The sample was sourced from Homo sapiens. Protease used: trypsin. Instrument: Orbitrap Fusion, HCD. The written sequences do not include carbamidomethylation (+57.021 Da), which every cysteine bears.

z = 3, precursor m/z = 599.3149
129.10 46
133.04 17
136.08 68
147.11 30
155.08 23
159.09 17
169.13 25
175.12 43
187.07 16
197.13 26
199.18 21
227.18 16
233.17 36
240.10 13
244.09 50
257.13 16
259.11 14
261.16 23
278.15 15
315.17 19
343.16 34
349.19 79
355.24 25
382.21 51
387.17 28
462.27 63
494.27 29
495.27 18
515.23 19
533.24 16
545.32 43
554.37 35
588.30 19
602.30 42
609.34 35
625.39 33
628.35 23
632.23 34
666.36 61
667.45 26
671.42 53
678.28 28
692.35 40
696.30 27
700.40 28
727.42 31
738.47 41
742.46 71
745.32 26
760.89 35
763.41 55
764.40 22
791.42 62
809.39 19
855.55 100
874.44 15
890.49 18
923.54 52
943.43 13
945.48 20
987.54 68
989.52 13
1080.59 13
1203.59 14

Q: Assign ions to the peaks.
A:
- 147.11: y1+
- 278.15: y2+
- 545.32: y5+
- 692.35: y6+
- 791.42: y7+
- 890.49: y8+
- 987.54: y9+
- 494.27: y9++
- 533.24: b4+
- 696.30: b5+
- 809.39: b6+
- 129.10: y1-H2O+
- 628.35: y6-CH4SO+
- 727.42: y7-CH4SO+
- 923.54: y9-CH4SO+
- 462.27: y9-CH4SO++
- 259.11: b2-H2O+
- 387.17: b3-H2O+
- 515.23: b4-H2O+
- 678.28: b5-H2O+
- 136.08: imm. Y

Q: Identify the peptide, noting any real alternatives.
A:
  EFQQYLPVVM[+15.9949]GPLMK | 99%